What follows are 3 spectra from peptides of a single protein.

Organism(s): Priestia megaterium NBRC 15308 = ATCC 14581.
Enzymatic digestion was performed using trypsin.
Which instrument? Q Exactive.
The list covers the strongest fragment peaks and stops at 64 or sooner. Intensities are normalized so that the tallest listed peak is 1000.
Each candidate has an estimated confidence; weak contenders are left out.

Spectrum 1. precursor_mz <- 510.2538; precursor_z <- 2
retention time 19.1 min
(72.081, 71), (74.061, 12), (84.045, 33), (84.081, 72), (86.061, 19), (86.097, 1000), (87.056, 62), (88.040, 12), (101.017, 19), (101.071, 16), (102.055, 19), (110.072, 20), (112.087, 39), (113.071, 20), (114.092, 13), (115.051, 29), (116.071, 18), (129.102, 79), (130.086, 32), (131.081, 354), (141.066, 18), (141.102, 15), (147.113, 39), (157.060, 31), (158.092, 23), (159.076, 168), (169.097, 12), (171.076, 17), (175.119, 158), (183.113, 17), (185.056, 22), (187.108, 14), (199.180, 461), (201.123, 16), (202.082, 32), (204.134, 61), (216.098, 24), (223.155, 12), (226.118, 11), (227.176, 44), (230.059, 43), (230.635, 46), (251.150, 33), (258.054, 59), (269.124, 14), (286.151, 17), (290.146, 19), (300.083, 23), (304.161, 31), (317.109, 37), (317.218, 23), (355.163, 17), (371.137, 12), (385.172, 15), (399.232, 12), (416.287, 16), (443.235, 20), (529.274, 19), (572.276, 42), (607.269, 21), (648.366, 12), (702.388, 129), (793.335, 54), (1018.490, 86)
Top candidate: LIGETSEDR
P(correct): 0.98
Also possible: none found
Interpreted peaks:
imm(L/I): 86.097
a2: 199.180
y1: 175.119
y7: 793.335
b2: 227.176
imm(R-NH3): 112.087
imm(E-H2O): 84.045
y1-NH3: 158.092
y5: 607.269
imm(E): 102.055
y2: 290.146
imm(T): 74.061
imm(D): 88.040

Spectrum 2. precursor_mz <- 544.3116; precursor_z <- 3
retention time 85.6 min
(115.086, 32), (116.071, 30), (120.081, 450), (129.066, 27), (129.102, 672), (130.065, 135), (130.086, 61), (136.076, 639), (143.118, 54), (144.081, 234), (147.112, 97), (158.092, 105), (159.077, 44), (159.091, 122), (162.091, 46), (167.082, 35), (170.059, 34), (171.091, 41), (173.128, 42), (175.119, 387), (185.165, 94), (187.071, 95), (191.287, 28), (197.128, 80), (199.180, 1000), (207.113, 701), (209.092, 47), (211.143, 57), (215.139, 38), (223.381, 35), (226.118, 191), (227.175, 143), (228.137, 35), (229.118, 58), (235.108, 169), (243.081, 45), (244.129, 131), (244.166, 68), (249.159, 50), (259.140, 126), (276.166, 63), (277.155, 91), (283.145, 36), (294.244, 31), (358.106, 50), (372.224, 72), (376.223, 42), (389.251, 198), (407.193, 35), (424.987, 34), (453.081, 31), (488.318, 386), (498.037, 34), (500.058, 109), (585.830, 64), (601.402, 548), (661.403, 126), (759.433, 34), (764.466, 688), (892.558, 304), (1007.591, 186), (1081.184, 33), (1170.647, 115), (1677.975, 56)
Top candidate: LISFYDKYIVLTR
P(correct): 0.99
Also possible: none found
Interpreted peaks:
a2: 199.180
SF-CO internal: 207.113
y6: 764.466
imm(Y): 136.076
y5: 601.402
imm(F): 120.081
y1: 175.119
y4: 488.318
y7: 892.558
y3: 389.251
y8: 1007.591
SF internal: 235.108
b2: 227.175
DK internal: 244.129
y2-NH3: 259.140
y9: 1170.647
y1-NH3: 158.092
YI internal: 277.155
LT-H2O internal: 197.128
y3-NH3: 372.224
y9²⁺: 585.830
y2: 276.166
YI-CO internal: 249.159
YIV internal: 376.223
LT internal: 215.139
YDK internal: 407.193

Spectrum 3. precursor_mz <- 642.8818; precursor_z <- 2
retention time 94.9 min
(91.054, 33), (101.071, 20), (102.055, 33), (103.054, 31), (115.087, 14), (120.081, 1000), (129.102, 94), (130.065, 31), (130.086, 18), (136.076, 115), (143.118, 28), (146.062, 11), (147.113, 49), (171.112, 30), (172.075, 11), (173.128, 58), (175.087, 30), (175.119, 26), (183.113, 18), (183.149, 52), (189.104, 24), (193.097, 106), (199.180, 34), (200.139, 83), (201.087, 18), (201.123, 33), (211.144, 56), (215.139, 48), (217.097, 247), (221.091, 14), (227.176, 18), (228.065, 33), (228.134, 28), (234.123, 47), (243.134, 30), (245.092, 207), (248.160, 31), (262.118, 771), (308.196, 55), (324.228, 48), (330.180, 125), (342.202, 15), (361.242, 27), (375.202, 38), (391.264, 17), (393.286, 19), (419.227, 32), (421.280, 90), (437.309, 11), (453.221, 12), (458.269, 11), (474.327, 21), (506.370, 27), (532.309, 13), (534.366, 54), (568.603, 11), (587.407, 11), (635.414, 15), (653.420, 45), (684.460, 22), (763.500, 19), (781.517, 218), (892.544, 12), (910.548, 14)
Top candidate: FNIEPPLLLTK
P(correct): 0.99
Also possible: none found
Interpreted peaks:
imm(F): 120.081
b2: 262.118
y7: 781.517
b2-NH3: 245.092
y1-H2O: 129.102
PPLL internal: 421.280
NI-CO internal: 200.139
PL internal: 211.144
PPL internal: 308.196
PPLLL internal: 534.366
PL-CO internal: 183.149
y1: 147.113
PLL internal: 324.228
LT internal: 215.139
a2: 234.123
b3: 375.202
LL-CO internal: 199.180
imm(E): 102.055
y2: 248.160
IE internal: 243.134
NI internal: 228.134
y3: 361.242
y6: 684.460
y4: 474.327
y7-H2O: 763.500
y1-NH3: 130.086
LL internal: 227.176
y7²⁺: 391.264
PPLLLT internal: 635.414
y8: 910.548
y8-H2O: 892.544
PLLL internal: 437.309
y5: 587.407

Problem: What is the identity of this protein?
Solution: Type 2 lantibiotic biosynthesis LanM family protein (lanM, A0A0B6B0E3).

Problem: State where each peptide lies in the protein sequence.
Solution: LIGETSEDR (175-183), LISFYDKYIVLTR (197-209), FNIEPPLLLTK (240-250).

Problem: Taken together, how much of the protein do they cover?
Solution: Coverage: 33 of 1016 residues, 3%.